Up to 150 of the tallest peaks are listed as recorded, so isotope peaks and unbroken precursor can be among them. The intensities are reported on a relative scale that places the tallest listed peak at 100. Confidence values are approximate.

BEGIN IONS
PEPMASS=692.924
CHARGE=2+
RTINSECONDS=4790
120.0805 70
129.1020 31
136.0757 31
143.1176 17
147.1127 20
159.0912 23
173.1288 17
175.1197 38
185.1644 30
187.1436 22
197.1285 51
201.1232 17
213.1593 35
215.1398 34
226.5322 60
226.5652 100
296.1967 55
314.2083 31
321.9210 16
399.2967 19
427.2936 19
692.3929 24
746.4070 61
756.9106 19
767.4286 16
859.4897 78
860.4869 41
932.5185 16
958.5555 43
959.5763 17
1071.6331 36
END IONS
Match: LTVLVLGTNDLVK (confidence 0.99)
Mods: none; Molecular formula: C63H113N15O19; Precursor neutral mass: 1383.833 Da
What each peak is: 859.4897 (y8); 746.4070 (y7); 296.1967 (b3-H2O); 197.1285 (b2-H2O); 958.5555 (y9); 860.4869 (y8 iso1); 1071.6331 (y10); 213.1593 (internal VL); 215.1398 (b2); 314.2083 (b3); 129.1020 (y1-H2O); 185.1644 (internal VL-CO); 187.1436 (a2); 147.1127 (y1); 427.2936 (b4); 399.2967 (a4); 173.1288 (internal TV-CO); 201.1232 (internal TV)

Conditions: Proteins recovered from the wall material of a royal tomb were analysed by metaproteomics, without prior assumptions, to identify proteins and their taxonomic origins and so reconstruct the materials used in consecration rituals. One wall sample was prepared with short or long SDS-PAGE migration, with or without cysteine-modifying reagents. Sample details: material: tomb wall material. The sample was digested using trypsin. The fragmentation method was HCD, and the measurements were made on Orbitrap Exploris 480.